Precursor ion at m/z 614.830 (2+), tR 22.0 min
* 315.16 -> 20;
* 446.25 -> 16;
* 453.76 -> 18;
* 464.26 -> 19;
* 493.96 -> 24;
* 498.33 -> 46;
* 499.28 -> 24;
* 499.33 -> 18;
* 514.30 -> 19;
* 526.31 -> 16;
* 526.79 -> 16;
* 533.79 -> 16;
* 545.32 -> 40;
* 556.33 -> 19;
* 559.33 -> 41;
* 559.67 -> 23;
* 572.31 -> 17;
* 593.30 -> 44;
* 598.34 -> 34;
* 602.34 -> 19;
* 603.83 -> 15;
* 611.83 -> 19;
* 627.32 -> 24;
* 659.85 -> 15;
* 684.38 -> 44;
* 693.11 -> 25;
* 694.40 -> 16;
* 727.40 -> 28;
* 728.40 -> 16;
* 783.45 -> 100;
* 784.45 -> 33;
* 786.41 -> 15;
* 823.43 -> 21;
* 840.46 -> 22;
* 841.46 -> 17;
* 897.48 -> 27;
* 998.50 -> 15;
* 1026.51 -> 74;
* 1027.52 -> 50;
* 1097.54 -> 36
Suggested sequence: GKVNVDAVGGEAL
Confidence: confident, 99%
Mods: none; Elemental formula: C52H89N15O19; Intensity explained: 50%; Bond coverage: 7 of 12; Protein: Hemoglobin subunit delta (HBD, P02042); Protein positions: 17-29; Taxon: Homo sapiens; Observed mass: 1227.645 Da; Residues the ladder does not order: G1-V5, D6-A7
Peak annotations:
- 446.25: y5
- 545.32: y6
- 498.33: b5
- 684.38: b7
- 783.45: b8
- 840.46: b9
- 897.48: b10
- 1026.51: b11
- 1097.54: b12
- 315.16: y3-NH3
- 823.43: b9-NH3
- 998.50: a11
- 784.45: b8 13C
- 1027.52: b11 13C

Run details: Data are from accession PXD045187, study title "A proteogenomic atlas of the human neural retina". Sample origin: Homo sapiens. The sample: material: neural retina; clinical group: healthy (no visual impairment). Proteins were subjected to digestion with chymotrypsin. Data acquired on timsTOF Pro 2. Fragment m/z values are accurate only to about 0.5.